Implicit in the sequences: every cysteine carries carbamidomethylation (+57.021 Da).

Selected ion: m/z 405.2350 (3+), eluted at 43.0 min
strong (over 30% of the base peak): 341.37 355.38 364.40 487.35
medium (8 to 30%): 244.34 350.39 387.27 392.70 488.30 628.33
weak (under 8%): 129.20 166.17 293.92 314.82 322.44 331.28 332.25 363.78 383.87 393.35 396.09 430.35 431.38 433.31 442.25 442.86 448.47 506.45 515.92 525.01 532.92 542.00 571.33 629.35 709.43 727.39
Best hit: RADLDGVGVKAL
Estimated probability: 99%
PTMs: none | Calculated mass: 1212.6826 Da | Precursor mass error: +0.4 ppm | Backbone bonds with an ion: 6 of 11 | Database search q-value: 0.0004 | Protein match: Pro-epidermal growth factor (EGF, P01133) | Protein positions: 184-195 | Protein's organism: Homo sapiens | Precursor neutral mass: 1212.683 Da | Stretches of unproven order: R1-D5, K10-A11
Peak annotations:
  487.35 y5
  364.40 b7(2+)
  355.38 b7-18(2+)
  628.33 b6
  488.30 y5 13C
  244.34 y5(2+)
  392.70 b8(2+)
  542.00 b11(2+)
  430.35 y4
  629.35 b6 13C
  331.28 y3
  322.44 y7(2+)
  383.87 b8-18(2+)
  293.92 y6(2+)
  571.33 b5
  727.39 b7
  709.43 b7-18
  314.82 b6(2+)
  442.25 b9(2+)
  433.31 b9-18(2+)
  431.38 y4 13C

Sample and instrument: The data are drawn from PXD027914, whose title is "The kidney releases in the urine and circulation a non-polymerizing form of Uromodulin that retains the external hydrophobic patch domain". The sample was obtained from Homo sapiens. The sample: method: Orbitrap Fusion Lumos, chymotrypsin digest, CID. Digestion was done with chymotrypsin. For these spectra the fragmentation method was CID. Fragments were measured at unit resolution, so match them within 0.5 m/z.